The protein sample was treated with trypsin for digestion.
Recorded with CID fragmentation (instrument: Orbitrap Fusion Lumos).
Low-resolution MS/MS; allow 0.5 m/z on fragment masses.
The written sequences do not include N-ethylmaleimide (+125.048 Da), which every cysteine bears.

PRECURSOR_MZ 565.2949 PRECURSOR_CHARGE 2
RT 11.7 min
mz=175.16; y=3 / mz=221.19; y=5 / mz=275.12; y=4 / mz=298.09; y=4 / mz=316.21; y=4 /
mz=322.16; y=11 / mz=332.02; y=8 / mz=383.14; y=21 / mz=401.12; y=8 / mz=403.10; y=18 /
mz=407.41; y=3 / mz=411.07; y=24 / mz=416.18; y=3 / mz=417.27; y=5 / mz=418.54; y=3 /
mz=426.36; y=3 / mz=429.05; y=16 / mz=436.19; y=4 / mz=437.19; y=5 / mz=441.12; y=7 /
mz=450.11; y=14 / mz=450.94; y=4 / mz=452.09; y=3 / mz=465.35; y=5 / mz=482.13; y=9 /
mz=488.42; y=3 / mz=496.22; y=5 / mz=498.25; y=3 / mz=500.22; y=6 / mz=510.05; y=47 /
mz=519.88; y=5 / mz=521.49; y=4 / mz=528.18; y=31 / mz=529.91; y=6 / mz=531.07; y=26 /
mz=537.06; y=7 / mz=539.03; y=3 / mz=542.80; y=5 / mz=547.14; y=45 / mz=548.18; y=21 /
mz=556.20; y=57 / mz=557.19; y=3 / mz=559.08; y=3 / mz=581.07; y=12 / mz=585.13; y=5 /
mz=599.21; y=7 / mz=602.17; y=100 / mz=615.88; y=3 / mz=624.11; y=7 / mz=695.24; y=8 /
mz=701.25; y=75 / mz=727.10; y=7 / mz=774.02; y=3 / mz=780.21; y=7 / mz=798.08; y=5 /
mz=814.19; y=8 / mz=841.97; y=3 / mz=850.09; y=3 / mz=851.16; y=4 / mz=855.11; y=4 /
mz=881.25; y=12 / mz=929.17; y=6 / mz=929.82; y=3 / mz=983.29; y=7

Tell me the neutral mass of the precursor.
1128.575 Da, which is the difference m/z − 1.00728 multiplied by 2.

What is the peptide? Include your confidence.
  EADIVAQAGQK	confident, 99%

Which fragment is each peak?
{"y(6)": 602.17, "y(7)": 701.25, "precursor-H2O 2+": 556.20, "b(5)-H2O": 510.05, "b(5)": 528.18, "y(5)": 531.07, "b(4)-H2O": 411.07, "y(4)": 403.10, "b(4)": 429.05, "b(6)-H2O": 581.07, "y(3)": 332.02, "a(4)": 401.12, "b(6)": 599.21, "b(8)-H2O": 780.21, "b(10)": 983.29, "y(6)-NH3": 585.13, "y(2)": 275.12}

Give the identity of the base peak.
That peak, m/z 602.17, is y(6): the last 6 residues (AQAGQK), charge 1+.

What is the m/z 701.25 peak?
m/z: 701.25 | Ion: y(7) | Description: the last 7 residues (VAQAGQK), charge 1+

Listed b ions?
b4, b5, b6 and b10.

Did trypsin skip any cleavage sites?
No missed cleavages.